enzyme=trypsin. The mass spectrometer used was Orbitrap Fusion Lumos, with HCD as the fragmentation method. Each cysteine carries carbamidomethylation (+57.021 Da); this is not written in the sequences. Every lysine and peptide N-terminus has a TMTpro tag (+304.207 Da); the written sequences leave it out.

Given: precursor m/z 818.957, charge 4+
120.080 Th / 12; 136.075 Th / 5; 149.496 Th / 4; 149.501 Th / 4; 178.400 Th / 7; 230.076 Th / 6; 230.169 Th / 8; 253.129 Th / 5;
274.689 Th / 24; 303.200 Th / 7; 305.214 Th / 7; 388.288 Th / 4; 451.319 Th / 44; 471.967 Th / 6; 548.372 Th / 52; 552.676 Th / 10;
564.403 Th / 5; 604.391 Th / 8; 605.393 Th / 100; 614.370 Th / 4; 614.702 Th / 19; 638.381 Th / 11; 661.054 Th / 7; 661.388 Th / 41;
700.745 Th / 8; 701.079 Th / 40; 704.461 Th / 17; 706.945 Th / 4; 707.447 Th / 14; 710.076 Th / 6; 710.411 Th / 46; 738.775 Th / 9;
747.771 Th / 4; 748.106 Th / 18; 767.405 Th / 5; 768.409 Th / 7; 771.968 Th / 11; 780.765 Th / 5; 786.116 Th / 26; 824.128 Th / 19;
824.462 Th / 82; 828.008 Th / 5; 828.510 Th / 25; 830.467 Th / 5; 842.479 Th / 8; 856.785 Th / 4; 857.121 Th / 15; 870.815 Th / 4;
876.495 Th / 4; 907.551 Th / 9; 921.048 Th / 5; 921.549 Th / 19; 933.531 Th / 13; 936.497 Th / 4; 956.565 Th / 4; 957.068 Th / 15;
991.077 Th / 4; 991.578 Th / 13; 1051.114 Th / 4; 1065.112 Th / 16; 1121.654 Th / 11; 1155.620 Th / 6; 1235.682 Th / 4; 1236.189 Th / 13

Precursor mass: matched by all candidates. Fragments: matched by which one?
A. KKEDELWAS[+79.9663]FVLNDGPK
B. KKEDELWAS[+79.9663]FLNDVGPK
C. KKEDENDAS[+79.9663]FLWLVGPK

Option B.

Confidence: very strong
Fragment annotation: 120.08 is Imm-F, 230.08 is internal-ND, 274.69 is y2²⁺, 303.20 is y3²⁺, 305.21 is cleaved tag, 451.32 is y1, 471.97 is b4³⁺, 548.37 is y2, 552.68 is b6³⁺, 605.39 is y3, 614.70 is b7³⁺, 638.38 is b8³⁺, 704.46 is y4, 707.45 is b4²⁺, 771.97 is b5²⁺, 780.77 is b11³⁺, 828.51 is b6²⁺, 857.12 is b13³⁺, 921.55 is b7²⁺, 933.53 is y6, 957.07 is b8²⁺, 991.58 is b9-H3PO4²⁺, 1065.11 is b10-H3PO4²⁺, 1121.65 is b11-H3PO4²⁺, 1236.19 is b13-H3PO4²⁺